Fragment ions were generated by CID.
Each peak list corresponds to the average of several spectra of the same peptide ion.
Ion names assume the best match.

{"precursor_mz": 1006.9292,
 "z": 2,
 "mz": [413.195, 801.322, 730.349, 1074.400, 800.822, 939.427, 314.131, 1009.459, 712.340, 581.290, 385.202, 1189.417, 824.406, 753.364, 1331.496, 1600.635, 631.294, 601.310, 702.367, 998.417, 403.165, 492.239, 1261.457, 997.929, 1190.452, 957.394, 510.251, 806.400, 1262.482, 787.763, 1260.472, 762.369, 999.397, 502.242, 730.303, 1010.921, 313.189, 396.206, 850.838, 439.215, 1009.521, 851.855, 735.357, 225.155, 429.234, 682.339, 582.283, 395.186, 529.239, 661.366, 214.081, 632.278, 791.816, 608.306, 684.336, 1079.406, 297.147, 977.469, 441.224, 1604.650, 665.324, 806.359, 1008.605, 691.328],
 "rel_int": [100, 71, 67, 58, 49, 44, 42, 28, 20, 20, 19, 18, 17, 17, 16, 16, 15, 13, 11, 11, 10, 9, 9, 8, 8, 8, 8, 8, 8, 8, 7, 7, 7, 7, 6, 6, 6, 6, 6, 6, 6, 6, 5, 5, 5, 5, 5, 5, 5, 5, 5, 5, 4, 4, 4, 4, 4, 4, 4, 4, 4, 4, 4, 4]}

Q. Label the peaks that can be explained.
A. 314.131 b3, 385.202 a4, 395.186 b4-H2O, 413.195 b4, 439.215 y3, 492.239 b5-H2O, 510.251 b5, 581.290 b6, 582.283 b6 iso1, 682.339 b7, 730.303 y5, 735.357 b8-H2O, 753.364 b8, 791.816 y14-H2O++, 800.822 y14++, 801.322 y14++ iso1, 806.400 b9-H2O, 824.406 b9, 939.427 b10, 997.929 precursor-H2O++, 998.417 precursor-NH3++, 1074.400 y8, 1189.417 y9, 1260.472 y10, 1261.457 y10 iso1, 1331.496 y11, 1600.635 y14

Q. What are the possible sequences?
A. TPDVPATAADPSC(cam)C(cam)MTYR
P(correct): 99%

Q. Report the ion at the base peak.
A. The peak at m/z 413.195 is the ion b4, which here means the first 4 residues (TPDV), charge 1+.